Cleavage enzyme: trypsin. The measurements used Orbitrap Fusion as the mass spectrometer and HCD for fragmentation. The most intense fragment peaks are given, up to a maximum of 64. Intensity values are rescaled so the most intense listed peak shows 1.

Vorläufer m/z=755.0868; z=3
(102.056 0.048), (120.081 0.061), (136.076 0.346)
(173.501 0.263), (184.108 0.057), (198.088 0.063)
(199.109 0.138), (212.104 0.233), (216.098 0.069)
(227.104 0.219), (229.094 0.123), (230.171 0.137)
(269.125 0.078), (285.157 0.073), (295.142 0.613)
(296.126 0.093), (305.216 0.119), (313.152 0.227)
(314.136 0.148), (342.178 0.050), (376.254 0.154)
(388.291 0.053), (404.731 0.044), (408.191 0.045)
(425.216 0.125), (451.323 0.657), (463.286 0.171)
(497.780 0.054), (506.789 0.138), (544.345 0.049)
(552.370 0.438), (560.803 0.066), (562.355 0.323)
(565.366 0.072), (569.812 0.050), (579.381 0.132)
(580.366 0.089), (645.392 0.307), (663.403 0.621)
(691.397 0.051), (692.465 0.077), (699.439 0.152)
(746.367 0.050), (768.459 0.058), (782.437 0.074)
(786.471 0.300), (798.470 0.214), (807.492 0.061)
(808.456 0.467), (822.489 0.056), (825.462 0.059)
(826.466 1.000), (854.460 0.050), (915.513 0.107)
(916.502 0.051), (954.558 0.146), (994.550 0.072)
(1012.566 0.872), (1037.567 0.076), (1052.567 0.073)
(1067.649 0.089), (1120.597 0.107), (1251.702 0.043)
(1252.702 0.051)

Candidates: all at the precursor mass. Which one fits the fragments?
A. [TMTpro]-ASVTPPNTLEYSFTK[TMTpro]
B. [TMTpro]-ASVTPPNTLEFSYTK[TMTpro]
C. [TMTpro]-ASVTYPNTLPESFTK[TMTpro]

Option C. Matched b and y ions by option: 8 for A, 6 for B and 14 for C.

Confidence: confident
Fragment annotation:
E immonium	102.056
F immonium	120.081
Y immonium	136.076
internal-PN-CO	184.108
internal-NT-H2O	198.088
internal-PE-CO	199.109
internal-PN	212.104
internal-NT	216.098
internal-PE	227.104
internal-PNT-H2O	295.142
internal-PES-H2O	296.126
intact tag	305.216
internal-PNT	313.152
internal-PES	314.136
b1	376.254
y1	451.323
b2	463.286
y6-H2O^2	497.780
y6^2	506.789
b3-H2O	544.345
y2	552.370
b3	562.355
b4-H2O	645.392
b4	663.403
y3	699.439
y4-H2O	768.459
y4	786.471
a5	798.470
b5-H2O	808.456
b5	826.466
y5	915.513
y6-H2O	994.550
y6	1012.566
b7	1037.567
b8-H2O	1120.597
b9	1251.702
b9+i	1252.702